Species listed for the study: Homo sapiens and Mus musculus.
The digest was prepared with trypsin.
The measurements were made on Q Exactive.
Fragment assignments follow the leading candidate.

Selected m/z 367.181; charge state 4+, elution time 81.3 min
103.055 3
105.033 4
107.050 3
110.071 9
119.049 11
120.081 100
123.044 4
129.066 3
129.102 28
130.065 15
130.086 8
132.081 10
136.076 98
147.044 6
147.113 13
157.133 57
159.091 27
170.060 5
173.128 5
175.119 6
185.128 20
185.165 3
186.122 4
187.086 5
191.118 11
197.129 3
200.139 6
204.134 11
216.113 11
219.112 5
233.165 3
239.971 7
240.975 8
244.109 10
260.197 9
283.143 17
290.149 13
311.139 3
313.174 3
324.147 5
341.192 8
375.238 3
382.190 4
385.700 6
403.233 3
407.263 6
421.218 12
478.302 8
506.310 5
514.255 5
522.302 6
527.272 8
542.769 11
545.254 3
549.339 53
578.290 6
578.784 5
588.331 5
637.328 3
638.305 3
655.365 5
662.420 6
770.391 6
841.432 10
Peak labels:
H immonium: 110.071
F immonium: 120.081
int. AG: 129.066
y1-H2O: 129.102
y1-NH3: 130.086
Y immonium: 136.076
y1: 147.113
W immonium: 159.091
y2-H2O: 186.122
int. FA-CO: 191.118
y2: 204.134
int. GW-CO: 216.113
int. FA: 219.112
int. GW: 244.109
a2: 283.143
b2: 311.139
int. WH: 324.147
y3: 341.192
y6 2+: 385.700
y7 2+: 421.218
y8 2+: 514.255
y4: 527.272
y9 2+: 542.769
y10 2+: 578.290
y5: 655.365
y6: 770.391
y7: 841.432
Peptide: YFAGWADKWHGK
How sure: 0.99
PTMs: none
Chemical formula: C72H92N18O16
Share of listed intensity explained: 58%
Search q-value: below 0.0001
Observed mass: 1464.695 Da
Residues whose order the peaks leave open: Y1-F2